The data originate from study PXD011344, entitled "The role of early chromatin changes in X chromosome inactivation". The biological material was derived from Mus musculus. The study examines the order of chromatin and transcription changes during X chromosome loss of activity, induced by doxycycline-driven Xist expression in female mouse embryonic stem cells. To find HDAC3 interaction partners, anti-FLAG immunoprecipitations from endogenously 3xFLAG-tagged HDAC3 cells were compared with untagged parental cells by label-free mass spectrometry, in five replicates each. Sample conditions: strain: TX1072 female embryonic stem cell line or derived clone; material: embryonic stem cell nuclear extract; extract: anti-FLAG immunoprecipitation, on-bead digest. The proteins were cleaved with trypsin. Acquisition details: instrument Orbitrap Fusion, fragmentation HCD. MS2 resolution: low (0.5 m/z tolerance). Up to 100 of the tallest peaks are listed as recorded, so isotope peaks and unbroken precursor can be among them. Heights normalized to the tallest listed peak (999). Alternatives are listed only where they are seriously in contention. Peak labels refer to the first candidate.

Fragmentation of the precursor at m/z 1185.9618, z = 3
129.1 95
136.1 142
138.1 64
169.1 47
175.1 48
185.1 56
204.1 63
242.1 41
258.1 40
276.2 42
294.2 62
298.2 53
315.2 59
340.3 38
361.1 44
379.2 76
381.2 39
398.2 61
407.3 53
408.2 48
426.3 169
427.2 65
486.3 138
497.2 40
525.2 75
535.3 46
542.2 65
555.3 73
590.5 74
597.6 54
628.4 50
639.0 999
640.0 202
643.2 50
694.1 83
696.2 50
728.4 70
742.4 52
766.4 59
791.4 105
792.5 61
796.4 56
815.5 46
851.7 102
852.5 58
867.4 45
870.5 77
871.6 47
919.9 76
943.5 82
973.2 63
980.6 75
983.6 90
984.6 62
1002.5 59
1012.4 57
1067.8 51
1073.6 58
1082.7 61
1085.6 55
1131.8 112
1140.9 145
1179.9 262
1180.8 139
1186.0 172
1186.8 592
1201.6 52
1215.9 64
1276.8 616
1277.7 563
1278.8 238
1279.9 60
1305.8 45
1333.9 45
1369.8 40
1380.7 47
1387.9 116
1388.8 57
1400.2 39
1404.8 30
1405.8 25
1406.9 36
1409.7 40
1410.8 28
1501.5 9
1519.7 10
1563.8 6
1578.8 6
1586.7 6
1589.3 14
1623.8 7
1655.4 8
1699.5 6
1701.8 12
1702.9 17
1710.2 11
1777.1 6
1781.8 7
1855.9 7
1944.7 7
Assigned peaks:
639.0 y11++
1276.8 y11+
1277.7 y11+ isotope
1140.9 b19++
136.1 Y immonium
486.3 y4+
1131.8 b19-H2O++
851.7 y15++
129.1 y1-H2O+
983.6 y8+
694.1 y12-H2O++
870.5 y7+
379.2 b3+
525.2 b4-NH3+
980.6 y17-H2O++
590.5 y10++
542.2 b4+
984.6 y8+ isotope
1082.7 y9+
766.4 b6-NH3+
852.5 y7-H2O+
1012.4 b8+
742.4 y6+
871.6 y7+ isotope
867.4 b7-NH3+
361.1 b3-H2O+
276.2 y2+
258.1 y2-H2O+
1404.8 y12+
1405.8 y12+ isotope
1578.8 b13+
Peptide: QSYYLQTQDPIKLFEPSLQPPVIQQQPLEK
Chance of being right: 90%
Lower-ranked matches: n/a
Modified residues: none
Chemical formula: C164H255N39O49
Monoisotopic mass: 3554.8661 Da
Precursor error: -0.7 ppm
Intensity explained: 48%
Taxon: Mus musculus